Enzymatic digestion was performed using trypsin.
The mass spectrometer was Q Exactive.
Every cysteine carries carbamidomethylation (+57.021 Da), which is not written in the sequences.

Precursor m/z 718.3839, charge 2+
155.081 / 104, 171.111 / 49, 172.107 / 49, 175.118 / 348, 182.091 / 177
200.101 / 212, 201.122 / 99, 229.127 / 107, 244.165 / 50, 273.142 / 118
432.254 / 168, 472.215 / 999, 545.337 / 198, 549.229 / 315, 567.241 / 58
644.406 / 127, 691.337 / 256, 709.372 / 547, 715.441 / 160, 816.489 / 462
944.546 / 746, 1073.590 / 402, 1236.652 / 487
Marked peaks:
| m/z | ion |
|---|---|
| 944.546 | y10 |
| 709.372 | prec-18(2+) |
| 1236.652 | y12 |
| 816.489 | y8 |
| 1073.590 | y11 |
| 175.118 | y1 |
| 549.229 | b5 |
| 200.101 | b2 |
| 545.337 | y5 |
| 182.091 | b2-18 |
| 432.254 | y4 |
| 715.441 | y7 |
| 644.406 | y6 |
| 171.111 | int. AV |
| 172.107 | a2 |
Interpretation: QAYEGATAVIAVSR (secure)
Chemical formula: C62H102N18O21
Precursor mass error: +4.6 ppm
Explained intensity: 71%
Bond coverage: 10 of 13
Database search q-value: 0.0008